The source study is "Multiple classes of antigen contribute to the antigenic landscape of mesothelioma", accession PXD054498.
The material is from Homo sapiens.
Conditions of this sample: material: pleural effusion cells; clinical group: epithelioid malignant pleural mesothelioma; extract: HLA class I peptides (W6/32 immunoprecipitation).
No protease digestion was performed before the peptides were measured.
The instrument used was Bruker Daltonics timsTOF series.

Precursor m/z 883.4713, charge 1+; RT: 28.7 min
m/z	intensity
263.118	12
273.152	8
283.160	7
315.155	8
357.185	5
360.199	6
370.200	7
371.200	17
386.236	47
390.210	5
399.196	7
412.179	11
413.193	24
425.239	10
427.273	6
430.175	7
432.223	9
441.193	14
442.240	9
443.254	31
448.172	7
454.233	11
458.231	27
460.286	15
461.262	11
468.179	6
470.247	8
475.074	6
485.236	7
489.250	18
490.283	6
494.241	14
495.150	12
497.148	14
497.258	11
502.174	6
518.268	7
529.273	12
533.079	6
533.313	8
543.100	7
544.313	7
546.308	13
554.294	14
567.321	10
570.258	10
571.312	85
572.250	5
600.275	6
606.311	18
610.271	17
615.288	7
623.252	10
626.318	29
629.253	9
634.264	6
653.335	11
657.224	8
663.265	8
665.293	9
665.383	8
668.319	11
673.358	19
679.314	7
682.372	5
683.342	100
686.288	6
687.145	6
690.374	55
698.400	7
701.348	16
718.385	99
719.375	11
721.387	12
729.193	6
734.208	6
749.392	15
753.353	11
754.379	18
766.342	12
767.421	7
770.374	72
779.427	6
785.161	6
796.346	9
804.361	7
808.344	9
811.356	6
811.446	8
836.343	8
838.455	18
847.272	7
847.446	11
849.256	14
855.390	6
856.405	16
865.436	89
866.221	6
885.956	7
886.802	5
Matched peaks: 626.318: y5, 683.342: y6, 770.374: y7, 386.236: b4, 443.254: b5, 571.312: b6, 718.385: b7, 753.353: y7-NH3, 425.239: b5-H2O, 554.294: b6-NH3, 701.348: b7-NH3, 690.374: a7, 865.436: parent-H2O, 273.152: int(SGK), 371.200: int(GKGQ)
Candidate sequences:
1. ISGKGQFF (90%)
Modifications: none
Calculated monoisotopic mass: 882.4600 Da
Error: +4.6 ppm
Matched intensity: 46%
Bonds covered: 7 of 7
Neutral mass: 882.464 Da
Order not fixed by the main ion series: none